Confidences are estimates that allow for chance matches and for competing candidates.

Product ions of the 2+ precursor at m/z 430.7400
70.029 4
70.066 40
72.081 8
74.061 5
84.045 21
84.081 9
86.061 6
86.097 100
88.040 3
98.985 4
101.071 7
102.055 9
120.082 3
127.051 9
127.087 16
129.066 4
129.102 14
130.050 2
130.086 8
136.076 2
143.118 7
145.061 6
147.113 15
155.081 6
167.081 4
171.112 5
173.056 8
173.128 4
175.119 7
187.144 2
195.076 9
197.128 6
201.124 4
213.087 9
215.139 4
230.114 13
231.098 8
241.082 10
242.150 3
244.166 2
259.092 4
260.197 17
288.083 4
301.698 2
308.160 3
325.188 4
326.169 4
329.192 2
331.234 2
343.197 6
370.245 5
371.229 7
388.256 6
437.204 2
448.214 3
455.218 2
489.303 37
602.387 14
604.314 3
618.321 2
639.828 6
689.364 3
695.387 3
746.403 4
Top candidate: EEITQLK
Est. probability: 99%
Mods: none; Theoretical neutral mass: 859.4651 Da; Share of listed intensity explained: 61%; Bonds covered: 5 of 6; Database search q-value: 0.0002; From protein: Ribosome-binding protein 1 (Rrbp1, Q99PL5); Taxon: Mus musculus
Labelled peaks: imm. T = 74.061, imm. E-H2O = 84.045, imm. K-NH3 = 84.081, imm. L/I = 86.097, imm. Q = 101.071, a1 = 102.055, y1-H2O = 129.102, y1-NH3 = 130.086, y1 = 147.113, IT-CO internal = 187.144, IT-H2O internal = 197.128, IT internal = 215.139, TQ internal = 230.114, a2 = 231.098, b2-H2O = 241.082, QL internal = 242.150, b2 = 259.092, y2 = 260.197, y5^2+ = 301.698, ITQ-H2O internal = 325.188, ITQ internal = 343.197, y3-H2O = 370.245, y3-NH3 = 371.229, y3 = 388.256, b4-H2O = 455.218, y4 = 489.303, y5 = 602.387

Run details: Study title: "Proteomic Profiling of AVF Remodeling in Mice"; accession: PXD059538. organism=Mus musculus. Sample conditions: material: inferior vena cava tissue; time: postoperative day 7. Digestion of the proteins employed trypsin. The spectra were recorded on Q Exactive HF.